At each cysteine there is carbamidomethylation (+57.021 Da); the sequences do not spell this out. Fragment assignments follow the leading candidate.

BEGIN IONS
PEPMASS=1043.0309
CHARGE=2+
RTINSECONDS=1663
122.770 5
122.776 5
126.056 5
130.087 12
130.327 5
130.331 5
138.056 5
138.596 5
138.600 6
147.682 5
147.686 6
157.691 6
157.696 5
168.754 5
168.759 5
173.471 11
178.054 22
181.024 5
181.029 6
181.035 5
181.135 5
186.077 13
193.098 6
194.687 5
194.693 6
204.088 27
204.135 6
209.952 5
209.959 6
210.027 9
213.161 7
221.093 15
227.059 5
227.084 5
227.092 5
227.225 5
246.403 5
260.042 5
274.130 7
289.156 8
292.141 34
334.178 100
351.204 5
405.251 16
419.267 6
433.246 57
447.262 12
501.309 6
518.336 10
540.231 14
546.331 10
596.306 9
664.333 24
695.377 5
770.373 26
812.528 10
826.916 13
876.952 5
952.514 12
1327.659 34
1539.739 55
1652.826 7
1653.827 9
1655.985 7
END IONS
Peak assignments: y2 = 204.135, y3 = 351.204, y6 = 596.306, y7 = 695.377, y9 = 952.514, y12 = 1327.659, y12^2+ = 664.333, y14 = 1539.739, y14^2+ = 770.373, y15 = 1652.826, y15^2+ = 826.916, b2 = 221.093, b3 = 334.178, b4 = 433.246, b5 = 546.331, y1-NH3 = 130.087, a2 = 193.098, a4 = 405.251, a5 = 518.336, int. IV = 213.161, y15 iso1 = 1653.827
Best candidate: GYIVLPDPYDKEVTGSFGK
Confidence in the match: 99%
Molecular formula: C97H145N21O30 | Theoretical neutral mass: 2084.0466 Da | Precursor mass error: +0.3 ppm | Matched intensity: 57% | Bonds covered: 10 of 18 | Species: Kuenenia stuttgartiensis

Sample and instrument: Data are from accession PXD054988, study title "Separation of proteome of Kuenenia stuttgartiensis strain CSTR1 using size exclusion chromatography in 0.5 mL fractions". Source organism: Candidatus Kuenenia stuttgartensis. Experimental condition: run type: fraction series; strain: CSTR1; material: cell extract; extract: size exclusion fraction F4 (0.5 mL); fraction: F4. The digestion used trypsin. The instrument was Orbitrap Fusion, and the fragmentation method was HCD.